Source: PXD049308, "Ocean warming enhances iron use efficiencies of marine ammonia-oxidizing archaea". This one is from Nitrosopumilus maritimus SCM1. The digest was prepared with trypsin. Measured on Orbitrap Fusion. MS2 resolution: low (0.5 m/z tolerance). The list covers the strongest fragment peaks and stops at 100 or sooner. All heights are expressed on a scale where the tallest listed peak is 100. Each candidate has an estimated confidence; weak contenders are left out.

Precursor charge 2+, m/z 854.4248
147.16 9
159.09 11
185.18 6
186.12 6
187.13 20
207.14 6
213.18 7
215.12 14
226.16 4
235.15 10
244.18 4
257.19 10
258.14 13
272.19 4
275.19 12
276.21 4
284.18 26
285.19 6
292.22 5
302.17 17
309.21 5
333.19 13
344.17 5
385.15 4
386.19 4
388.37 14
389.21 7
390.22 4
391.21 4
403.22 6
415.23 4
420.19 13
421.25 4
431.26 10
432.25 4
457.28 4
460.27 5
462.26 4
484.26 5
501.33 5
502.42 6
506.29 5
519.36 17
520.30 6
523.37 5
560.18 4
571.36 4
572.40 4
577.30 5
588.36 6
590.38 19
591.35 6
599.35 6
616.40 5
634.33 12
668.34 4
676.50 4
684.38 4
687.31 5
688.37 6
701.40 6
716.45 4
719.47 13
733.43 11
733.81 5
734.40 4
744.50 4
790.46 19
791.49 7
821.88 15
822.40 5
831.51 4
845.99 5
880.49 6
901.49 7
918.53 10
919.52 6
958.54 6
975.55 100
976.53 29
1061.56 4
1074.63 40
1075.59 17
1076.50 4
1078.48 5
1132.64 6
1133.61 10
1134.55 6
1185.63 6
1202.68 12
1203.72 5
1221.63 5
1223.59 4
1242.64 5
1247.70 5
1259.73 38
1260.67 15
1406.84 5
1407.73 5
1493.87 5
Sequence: DVSFGQVGQAEAMIQK
Chance of being right: 99%
PTMs: none
Formula: C73H118N20O25S
Monoisotopic mass: 1706.8298 Da
Intensity explained: 63%
Cleavages seen: 12 of 15
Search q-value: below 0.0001
Source protein: Alkyl hydroperoxide reductase/ Thiol specific antioxidant/ Mal allergen (Nmar_1252, A9A1G9)
Location: 201-216
Measured neutral mass: 1706.835 Da
Assigned peaks: y1 at 147.16; a2 at 187.13; b2 at 215.12; y2-H2O at 257.19; y2-NH3 at 258.14; y2 at 275.19; b3-H2O at 284.18; b3 at 302.17; y3 at 388.37; b4-H2O at 431.26; y4-H2O at 501.33; y4-NH3 at 502.42; b5 at 506.29; y4 at 519.36; y4 isotope at 520.30; y5-H2O at 572.40; y5 at 590.38; y5 isotope at 591.35; b6-H2O at 616.40; b6 at 634.33; y6-H2O at 701.40; b7-NH3 at 716.45; y6 at 719.47; b7 at 733.43; y7 or b8 at 790.46; y8 or b9 at 918.53; y9-NH3 at 958.54; y9 at 975.55; y9 isotope at 976.53; y10 at 1074.63; y10 isotope at 1075.59; y11-NH3 at 1185.63; y11 at 1202.68; y11 isotope at 1203.72; y12-NH3 at 1242.64; y12 at 1259.73; y12 isotope at 1260.67; y13 at 1406.84; y13 isotope at 1407.73; y14 at 1493.87